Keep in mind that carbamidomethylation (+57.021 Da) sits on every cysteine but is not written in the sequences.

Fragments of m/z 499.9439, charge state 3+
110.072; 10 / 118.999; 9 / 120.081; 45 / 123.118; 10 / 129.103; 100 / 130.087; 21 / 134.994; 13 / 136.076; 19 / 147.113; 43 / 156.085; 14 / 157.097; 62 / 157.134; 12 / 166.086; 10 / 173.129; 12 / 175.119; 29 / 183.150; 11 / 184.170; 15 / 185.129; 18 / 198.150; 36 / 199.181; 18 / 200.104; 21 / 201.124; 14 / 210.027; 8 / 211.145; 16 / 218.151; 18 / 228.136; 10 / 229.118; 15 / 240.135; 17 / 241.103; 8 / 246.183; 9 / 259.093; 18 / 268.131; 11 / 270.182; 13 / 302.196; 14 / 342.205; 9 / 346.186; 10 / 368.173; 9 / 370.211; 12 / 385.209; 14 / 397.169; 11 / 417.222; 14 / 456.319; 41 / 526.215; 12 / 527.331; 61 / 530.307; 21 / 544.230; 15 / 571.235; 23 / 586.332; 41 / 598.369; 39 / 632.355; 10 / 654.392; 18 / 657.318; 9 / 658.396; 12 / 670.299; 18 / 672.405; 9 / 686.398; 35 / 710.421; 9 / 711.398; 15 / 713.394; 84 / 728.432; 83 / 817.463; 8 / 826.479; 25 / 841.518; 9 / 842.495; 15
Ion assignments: y1 = 147.113, y2 = 246.183, y4 = 456.319, y7 = 728.432, y8 = 841.518, b5 = 544.230, b6 = 657.318, y1-H2O = 129.103, y1-NH3 = 130.087, y5-H2O 2+ = 270.182, y6-NH3 = 654.392, y7-H2O = 710.421, y7-NH3 = 711.398, b3-H2O = 268.131, b4-H2O = 397.169, b5-H2O = 526.215
Peptide call: EGVEELIGNTPLVK
Probability: 0.90
PTMs: none
Theoretical neutral mass: 1496.8086 Da
Precursor error: +0.8 ppm
Explained intensity: 30%
Backbone bonds with an ion: 6 of 13
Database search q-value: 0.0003
Measured neutral mass: 1496.810 Da
Residues whose order the peaks leave open: E1-E5, G8-T10, P11-L12

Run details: Species in the dataset: Chlamydomonas reinhardtii and Saccharomyces cerevisiae. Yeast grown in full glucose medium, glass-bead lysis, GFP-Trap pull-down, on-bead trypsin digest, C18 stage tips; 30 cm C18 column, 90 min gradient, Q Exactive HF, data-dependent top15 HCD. The protease used was trypsin. The experiment used Q Exactive HF as its mass spectrometer. Note that fragments of known charge are reported as if singly charged.